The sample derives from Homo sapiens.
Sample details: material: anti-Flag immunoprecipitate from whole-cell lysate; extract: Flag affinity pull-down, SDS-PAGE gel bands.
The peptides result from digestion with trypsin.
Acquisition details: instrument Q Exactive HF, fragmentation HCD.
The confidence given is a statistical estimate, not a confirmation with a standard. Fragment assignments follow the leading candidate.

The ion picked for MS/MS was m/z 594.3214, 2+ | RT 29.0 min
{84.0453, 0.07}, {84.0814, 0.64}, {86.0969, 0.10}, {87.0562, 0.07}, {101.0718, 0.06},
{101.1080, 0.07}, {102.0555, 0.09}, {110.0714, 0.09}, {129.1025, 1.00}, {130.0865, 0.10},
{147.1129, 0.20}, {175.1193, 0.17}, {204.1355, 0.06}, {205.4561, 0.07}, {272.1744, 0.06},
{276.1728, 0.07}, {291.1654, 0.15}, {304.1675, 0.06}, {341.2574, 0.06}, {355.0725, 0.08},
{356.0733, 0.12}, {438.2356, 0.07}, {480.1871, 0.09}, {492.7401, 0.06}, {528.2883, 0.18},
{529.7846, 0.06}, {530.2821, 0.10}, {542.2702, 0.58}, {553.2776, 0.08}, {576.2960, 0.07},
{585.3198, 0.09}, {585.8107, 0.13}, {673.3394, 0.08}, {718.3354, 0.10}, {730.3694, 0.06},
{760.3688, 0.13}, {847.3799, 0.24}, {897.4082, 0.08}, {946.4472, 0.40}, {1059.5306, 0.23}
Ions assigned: y1 (147.11); y6 (718.34); y7 (847.38); y8 (946.45); y9 (1059.53); b3 (341.26); y1-H2O (129.10); y1-NH3 (130.09); b5-H2O(2+) (291.17); a1 (101.11); immonium E-H2O (84.05); immonium K-NH3 (84.08); immonium L/I (86.10); immonium N (87.06); immonium Q (101.07); immonium E (102.06)
Rank 1: KLVEEQNAEK
Est. probability: 99%
Next best: nothing close
Modifications: none
Molecular formula: C50H86N14O19
Mass error: +7.5 ppm
Backbone bonds with an ion: 5 of 9
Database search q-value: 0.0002
Protein's organism: Homo sapiens
Order taken from the database: E5-E9